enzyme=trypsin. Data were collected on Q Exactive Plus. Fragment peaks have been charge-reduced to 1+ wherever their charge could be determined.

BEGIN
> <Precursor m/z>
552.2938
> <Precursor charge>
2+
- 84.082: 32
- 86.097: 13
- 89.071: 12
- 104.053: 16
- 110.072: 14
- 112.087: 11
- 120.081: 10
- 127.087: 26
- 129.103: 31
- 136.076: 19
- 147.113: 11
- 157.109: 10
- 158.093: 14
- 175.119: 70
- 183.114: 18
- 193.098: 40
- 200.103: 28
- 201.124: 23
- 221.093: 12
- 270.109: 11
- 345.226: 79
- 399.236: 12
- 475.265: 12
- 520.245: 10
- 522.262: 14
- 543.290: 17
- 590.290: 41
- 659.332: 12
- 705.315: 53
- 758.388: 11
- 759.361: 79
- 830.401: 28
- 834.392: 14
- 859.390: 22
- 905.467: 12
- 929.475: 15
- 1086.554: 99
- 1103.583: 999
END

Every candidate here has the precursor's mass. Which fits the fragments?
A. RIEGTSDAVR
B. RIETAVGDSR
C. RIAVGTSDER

Answer: A
Matched b and y ion counts: 7 for A, 4 for B and 3 for C.

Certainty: 99%
Interpreted peaks: 1103.583 is parent, 345.226 is y3, 759.361 is b7, 175.119 is y1, 830.401 is b8, 543.290 is parent-H2O 2+, 929.475 is b9, 158.093 is y1-NH3, 834.392 is y8, 86.097 is L/I immonium, 399.236 is b3, 112.087 is R-NH3 immonium, 157.109 is y1-H2O